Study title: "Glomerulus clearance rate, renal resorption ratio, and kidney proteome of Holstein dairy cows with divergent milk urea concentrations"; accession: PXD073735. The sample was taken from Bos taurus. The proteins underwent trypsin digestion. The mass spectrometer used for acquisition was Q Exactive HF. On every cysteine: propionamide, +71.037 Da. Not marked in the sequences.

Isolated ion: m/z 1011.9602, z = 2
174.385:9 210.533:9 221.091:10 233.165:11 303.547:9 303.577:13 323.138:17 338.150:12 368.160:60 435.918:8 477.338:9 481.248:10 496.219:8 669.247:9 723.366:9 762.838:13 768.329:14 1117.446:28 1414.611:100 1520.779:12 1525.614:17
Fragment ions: 221.091 b2; 338.150 y2; 368.160 b3; 481.248 b4; 669.247 y5; 762.838 y13-18^2; 768.329 y6; 1117.446 y9; 1414.611 y12
Match: GYFIQPTVFSDVTDDM[Dioxidation]R (0.90)
Mods: dioxidation on M16 | Precursor error: +0.9 ppm | Cleavages seen: 8 of 16 | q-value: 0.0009 | Protein match: Aldehyde dehydrogenase 1A1 (ALDH1A1, P48644) | Residues: 379-395 | Observed mass: 2021.906 Da | Order taken from the database: G1-Y2, P6-V8, F9-D11, T13-D15, M16-R17